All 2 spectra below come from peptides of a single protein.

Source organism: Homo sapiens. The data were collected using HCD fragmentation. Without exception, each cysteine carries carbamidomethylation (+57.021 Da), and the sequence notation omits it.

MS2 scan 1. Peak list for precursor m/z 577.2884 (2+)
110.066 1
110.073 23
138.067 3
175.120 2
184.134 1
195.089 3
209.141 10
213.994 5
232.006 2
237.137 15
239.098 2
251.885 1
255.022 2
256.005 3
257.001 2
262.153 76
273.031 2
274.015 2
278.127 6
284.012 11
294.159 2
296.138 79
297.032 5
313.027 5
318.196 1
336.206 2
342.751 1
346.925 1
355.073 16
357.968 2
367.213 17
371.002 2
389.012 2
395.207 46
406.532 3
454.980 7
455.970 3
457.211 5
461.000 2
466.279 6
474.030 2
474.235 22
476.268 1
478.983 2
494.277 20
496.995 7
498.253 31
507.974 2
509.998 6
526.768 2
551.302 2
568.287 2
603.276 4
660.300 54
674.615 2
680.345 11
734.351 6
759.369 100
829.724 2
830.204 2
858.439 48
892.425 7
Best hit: TGHVVGEPDSR
Confidence in the match: firm
Labelled peaks: y7 at 759.37, b3 at 296.14, y2 at 262.15, y6 at 660.30, y8 at 858.44, b4 at 395.21, y9 2+ at 498.25, Imm-H at 110.07, y4 at 474.24, b5 at 494.28, a4 at 367.21, int HV at 237.14, b7 at 680.35, int HV-CO at 209.14, b9 at 892.43, b3-H2O at 278.13, a5 at 466.28, y4-NH3 at 457.21, y5 at 603.28, int GH at 195.09, y10 2+ at 526.77, int GHV at 294.16, b6 at 551.30, int HVV at 336.21, precursor-H2O 2+ at 568.29, y1 at 175.12, b5-H2O at 476.27

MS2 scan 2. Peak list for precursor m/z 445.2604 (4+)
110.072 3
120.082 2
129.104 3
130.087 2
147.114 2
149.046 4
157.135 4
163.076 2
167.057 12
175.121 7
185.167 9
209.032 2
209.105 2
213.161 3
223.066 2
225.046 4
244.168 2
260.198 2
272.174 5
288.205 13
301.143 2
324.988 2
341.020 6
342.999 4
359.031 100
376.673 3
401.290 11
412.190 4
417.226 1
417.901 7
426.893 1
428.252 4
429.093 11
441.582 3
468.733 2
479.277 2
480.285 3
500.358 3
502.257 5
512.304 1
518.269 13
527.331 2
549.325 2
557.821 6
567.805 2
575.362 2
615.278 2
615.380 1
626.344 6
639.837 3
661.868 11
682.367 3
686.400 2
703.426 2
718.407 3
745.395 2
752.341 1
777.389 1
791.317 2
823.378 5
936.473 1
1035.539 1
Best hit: SRVLAHIRDDDVIIR
Confidence in the match: firm
Labelled peaks: y2 at 288.21, y11 2+ at 661.87, y3 at 401.29, y1 at 175.12, y10 3+ at 417.90, y9 2+ at 557.82, y10 2+ at 626.34, y4 at 500.36, y12 2+ at 718.41, b11 2+ at 639.84, Imm-H at 110.07, y11 3+ at 441.58, y12 3+ at 479.28, b5 at 527.33, y5 at 615.38, y13 3+ at 512.30, b11 3+ at 426.89

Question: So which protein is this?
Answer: Disintegrin and metalloproteinase domain-containing protein 17 (ADAM17, P78536).

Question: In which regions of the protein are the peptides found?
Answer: TGHVVGEPDSR (116-126), SRVLAHIRDDDVIIR (125-139).

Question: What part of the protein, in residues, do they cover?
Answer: Of the 824 residues in the protein, the peptides cover 24, or 3%.